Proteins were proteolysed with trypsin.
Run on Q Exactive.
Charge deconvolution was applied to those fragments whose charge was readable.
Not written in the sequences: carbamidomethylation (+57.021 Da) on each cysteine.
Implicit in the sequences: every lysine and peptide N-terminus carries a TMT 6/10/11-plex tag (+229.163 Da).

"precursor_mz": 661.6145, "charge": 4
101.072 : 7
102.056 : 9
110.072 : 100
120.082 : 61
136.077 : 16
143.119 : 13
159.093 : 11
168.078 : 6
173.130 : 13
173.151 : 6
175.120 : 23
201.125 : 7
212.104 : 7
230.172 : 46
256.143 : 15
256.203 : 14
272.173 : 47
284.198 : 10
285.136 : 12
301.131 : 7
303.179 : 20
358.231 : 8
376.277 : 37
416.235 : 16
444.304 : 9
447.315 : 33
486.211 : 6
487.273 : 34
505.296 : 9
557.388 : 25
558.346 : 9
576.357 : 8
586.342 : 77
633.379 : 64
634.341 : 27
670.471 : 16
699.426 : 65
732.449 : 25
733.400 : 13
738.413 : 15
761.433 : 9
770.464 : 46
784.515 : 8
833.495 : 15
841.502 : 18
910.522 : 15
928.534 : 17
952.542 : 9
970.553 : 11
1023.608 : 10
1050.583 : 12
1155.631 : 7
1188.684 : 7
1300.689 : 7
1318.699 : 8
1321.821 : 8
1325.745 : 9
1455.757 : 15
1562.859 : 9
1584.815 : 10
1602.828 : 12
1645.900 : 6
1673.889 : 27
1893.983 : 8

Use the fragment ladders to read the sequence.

At charge 4+, a precursor m/z of 661.6145 gives a neutral mass of 2642.429 Da.

y series | from C-terminus | start H2O + H+ (19.018):
y1 376.277: +357.259 = K(+229.16)
y2 447.315: +71.038 = A
y3 576.357: +129.042 = E
y4 633.379: +57.022 = G
y5 732.449: +99.070 = V
y6 833.495: +101.046 = T
y7 970.553: +137.058 = H
y9 1155.631: +185.078 = tentatively A + N, or G + Q, order unknown
y10 1318.699: +163.068 = Y
y11 1455.757: +137.058 = H
y12 1602.828: +147.071 = F
Gap between the last y ion and the whole peptide (MH+): 1040.61 = an unassigned stretch

b series read N-terminus first; origin at a proton (1.007):
b? 416.235: +415.228 = tentatively W, or A + D, or E + G, after taking off the terminal +229.16, order unknown
b? 487.273: +71.038 = A
b? 586.342: +99.069 = V
b? 699.426: +113.084 = L/I
b? 770.464: +71.038 = A
b? 841.502: +71.038 = A
b? 928.534: +87.032 = S
b? 1188.684: +260.150 = tentatively F + L/I, order unknown
b? 1325.745: +137.061 = H
b? 1673.889: +348.144 = an unassigned stretch

b 928.534 plus y 1602.828 differs from the neutral mass plus two protons by 113.08 = L/I

Partial sequence: <gap 415.228>AVLAASLFHY<gap 185.078>HTVGEAK. L is written for L/I.

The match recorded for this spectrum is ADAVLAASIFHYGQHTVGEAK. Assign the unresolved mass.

- [+229.1629]-AD: calculated 415.227, observed 415.228
- GQ: calculated 185.080, observed 185.078
Calculated mass 2642.422 Da; observed 2642.429 Da.

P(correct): 99%
Fragment assignments: 110.072: imm(H) | 586.342: b4 | 699.426: b5 | 633.379: y4 | 120.082: imm(F) | 230.172: intact tag | 770.464: b6 | 376.277: y1 | 487.273: b3 | 447.315: y2 | 1673.889: b14 | 732.449: y5 | 841.502: b7 | 928.534: b8 | 416.235: b2 | 136.077: imm(Y) | 910.522: b8-H2O | 833.495: y6 | 1455.757: y11 | 173.130: int. SI-CO | 1602.828: y12 | 285.136: int. FH | 970.553: y7 | 284.198: int. AVL | 1584.815: y12-H2O | 1023.608: b9-H2O | 102.056: imm(E) | 558.346: y3-H2O | 952.542: y7-H2O | 1325.745: b11 | 1318.699: y10 | 576.357: y3 | 1893.983: b16-H2O | 301.131: int. HY | 1188.684: b10 | 1300.689: y10-H2O | 101.072: imm(Q) | 201.125: int. SI | 1155.631: y9 | 1645.900: a14 | 486.211: int. HYGQ